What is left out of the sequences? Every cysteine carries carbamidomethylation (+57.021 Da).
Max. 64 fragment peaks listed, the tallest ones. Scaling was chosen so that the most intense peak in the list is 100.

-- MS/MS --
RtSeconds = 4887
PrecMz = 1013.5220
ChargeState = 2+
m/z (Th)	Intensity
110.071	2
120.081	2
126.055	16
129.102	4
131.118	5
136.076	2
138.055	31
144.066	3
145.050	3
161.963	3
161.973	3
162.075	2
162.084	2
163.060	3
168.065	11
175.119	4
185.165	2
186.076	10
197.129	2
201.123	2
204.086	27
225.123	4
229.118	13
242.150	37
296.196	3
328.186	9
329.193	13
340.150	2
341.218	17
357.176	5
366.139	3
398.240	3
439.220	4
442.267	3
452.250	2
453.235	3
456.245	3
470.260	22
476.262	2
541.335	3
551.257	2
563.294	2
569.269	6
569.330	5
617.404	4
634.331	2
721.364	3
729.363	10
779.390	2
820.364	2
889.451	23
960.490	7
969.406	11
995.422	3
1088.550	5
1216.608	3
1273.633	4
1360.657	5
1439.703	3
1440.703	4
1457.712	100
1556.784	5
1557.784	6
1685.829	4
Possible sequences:
  LQVEVPSGGAQAPASASFPGR (very high)
Modifications: none
Elemental formula: C88H140N26O29
Theoretical neutral mass: 2025.0280 Da
Precursor error: +0.7 ppm
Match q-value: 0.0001
Source protein: Cone cGMP-specific 3',5'-cyclic phosphodiesterase subunit alpha' (PDE6C, P16586)
Location: 28-48
Neutral mass: 2025.029 Da
Stretches of unproven order: L1-Q2, G9-A10, P13-A14, P19-G20
Peak annotations: 120.081 -> immonium F; 175.119 -> y1; 197.129 -> int. VP; 201.123 -> int. VE-CO; 225.123 -> b2-NH3; 229.118 -> int. VE; 242.150 -> b2; 328.186 -> int. VEV; 329.193 -> y3; 341.218 -> b3; 357.176 -> int. QVE; 442.267 -> a4; 452.250 -> b4-H2O; 453.235 -> b4-NH3; 456.245 -> int. QVEV; 470.260 -> b4; 476.262 -> y4; 541.335 -> a5; 563.294 -> y5; 569.330 -> b5; 634.331 -> y6; 721.364 -> y7; 729.363 -> y16++; 889.451 -> y9; 960.490 -> y10; 1088.550 -> y11; 1216.608 -> y13; 1273.633 -> y14; 1360.657 -> y15; 1439.703 -> y16-H2O; 1440.703 -> y16-H2O iso1; 1457.712 -> y16; 1556.784 -> y17; 1557.784 -> y17 iso1; 1685.829 -> y18

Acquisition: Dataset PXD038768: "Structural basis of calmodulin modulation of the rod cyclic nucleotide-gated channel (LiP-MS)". Organism: Bos taurus. Sample details: material: rod outer segment membranes. The digest was prepared with trypsin. The fragmentation method was HCD, and the measurements were made on Orbitrap Exploris 480.